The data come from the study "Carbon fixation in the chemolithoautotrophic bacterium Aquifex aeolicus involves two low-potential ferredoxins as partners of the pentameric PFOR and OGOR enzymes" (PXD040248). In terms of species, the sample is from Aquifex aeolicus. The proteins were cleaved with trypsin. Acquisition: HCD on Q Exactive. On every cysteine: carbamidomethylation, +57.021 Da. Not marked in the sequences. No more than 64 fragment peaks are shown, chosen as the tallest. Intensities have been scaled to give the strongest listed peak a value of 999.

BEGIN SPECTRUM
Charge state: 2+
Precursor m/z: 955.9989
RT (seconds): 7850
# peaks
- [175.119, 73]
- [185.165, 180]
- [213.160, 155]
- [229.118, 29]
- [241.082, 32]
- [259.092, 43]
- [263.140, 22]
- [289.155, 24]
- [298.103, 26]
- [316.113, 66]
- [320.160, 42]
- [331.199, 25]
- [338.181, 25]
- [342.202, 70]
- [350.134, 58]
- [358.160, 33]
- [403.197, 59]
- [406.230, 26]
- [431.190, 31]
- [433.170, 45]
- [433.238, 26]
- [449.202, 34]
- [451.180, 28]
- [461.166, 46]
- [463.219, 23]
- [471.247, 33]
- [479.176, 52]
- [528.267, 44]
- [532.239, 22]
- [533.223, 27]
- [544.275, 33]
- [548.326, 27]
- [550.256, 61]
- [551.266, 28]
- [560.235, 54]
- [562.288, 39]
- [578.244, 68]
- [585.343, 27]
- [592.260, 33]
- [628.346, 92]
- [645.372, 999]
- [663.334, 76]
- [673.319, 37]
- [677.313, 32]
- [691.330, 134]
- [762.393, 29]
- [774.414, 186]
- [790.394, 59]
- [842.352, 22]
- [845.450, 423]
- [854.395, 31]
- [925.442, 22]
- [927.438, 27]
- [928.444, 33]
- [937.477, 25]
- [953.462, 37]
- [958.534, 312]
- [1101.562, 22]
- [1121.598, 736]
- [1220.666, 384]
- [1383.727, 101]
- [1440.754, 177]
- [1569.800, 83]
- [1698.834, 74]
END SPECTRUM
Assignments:
y(1) +R	175.119
y(2) +Y	338.181
y(5) +PPL	645.372
y(6) +E	774.414
y(7) +A	845.450
y(8) +I	958.534
y(9) +Y	1121.598
y(10) +V	1220.666
y(11) +Y	1383.727
y(12) +G	1440.754
y(13) +E	1569.800
y(14) +E	1698.834
b(2) +LV	213.160
b(3) +E	342.202
b(4) +E	471.247
b(5) +G	528.267
b(6) +Y	691.330
b(7) +V	790.394
b(8) +Y	953.462
y(5)-17	628.346
b(6)-18	673.319
a(2)	185.165
a(6)	663.334
int(VE)	229.118
int(EE-18)	241.082
int(EE)	259.092
int(YV)	263.140
int(EEG-18)	298.103
int(EEG)	316.113
int(GYV)	320.160
int(EGY)	350.134
int(VEE)	358.160
int(EGYV)	449.202
int(EEGY)	479.176
Interpretation: LVEEGYVYIAEPPLYR [near certain, 99%]
PTMs: none
Monoisotopic mass: 1909.9826 Da
Backbone bonds with an ion: 12 of 15
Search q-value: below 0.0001
Source protein: Type 2 topoisomerase subunit B (gyrB, O67137)
Protein positions: 525-540
Taxon: Aquifex aeolicus
Observed mass: 1909.983 Da
Order taken from the database: L1-V2, P12-L14